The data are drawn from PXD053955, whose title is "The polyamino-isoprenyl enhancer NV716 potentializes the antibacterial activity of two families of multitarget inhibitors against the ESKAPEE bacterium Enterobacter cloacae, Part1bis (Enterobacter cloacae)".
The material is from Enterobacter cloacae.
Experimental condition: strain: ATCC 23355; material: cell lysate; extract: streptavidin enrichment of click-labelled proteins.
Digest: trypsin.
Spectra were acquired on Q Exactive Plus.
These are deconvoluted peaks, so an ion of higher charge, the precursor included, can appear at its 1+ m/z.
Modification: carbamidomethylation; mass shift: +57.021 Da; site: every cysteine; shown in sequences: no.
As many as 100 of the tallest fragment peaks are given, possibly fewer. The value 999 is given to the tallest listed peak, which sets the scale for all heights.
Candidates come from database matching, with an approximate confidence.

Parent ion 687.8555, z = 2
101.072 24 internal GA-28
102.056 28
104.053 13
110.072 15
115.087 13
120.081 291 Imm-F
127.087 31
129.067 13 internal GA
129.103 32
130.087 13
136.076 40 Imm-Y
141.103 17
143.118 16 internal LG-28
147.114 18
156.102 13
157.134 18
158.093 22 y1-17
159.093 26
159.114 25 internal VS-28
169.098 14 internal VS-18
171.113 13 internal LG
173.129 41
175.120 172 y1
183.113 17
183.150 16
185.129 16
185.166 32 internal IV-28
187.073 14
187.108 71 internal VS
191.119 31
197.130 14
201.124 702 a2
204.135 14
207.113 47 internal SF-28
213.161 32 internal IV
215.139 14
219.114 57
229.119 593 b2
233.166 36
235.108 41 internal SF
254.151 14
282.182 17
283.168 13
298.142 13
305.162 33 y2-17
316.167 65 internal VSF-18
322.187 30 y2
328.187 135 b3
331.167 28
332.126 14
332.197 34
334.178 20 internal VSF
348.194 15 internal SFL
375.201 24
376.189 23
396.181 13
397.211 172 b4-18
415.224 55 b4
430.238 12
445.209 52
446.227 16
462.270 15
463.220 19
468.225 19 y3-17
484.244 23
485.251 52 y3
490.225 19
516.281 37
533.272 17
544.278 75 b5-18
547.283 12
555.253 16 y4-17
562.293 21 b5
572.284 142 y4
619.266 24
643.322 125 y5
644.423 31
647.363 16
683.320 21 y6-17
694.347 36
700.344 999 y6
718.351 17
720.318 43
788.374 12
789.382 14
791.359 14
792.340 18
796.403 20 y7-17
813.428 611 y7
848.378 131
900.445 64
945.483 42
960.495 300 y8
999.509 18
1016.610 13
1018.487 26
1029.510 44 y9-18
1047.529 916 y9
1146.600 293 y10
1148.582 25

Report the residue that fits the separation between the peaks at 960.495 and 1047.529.
Taking the difference yields 87.034, in agreement with serine (S), residue mass 87.032.

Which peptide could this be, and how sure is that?
DIVSFLGASYFR
Reliability: 99%

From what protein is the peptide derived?
Glucans biosynthesis protein D (mdoD, A0A330GHN1), residues 173 to 184.

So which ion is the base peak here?
Peak m/z 700.344 -> y6: the last 6 residues (GASYFR), charge 1+.

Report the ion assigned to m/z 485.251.
The ion at m/z 485.251 is y3, corresponding to the last 3 residues (YFR), charge 1+.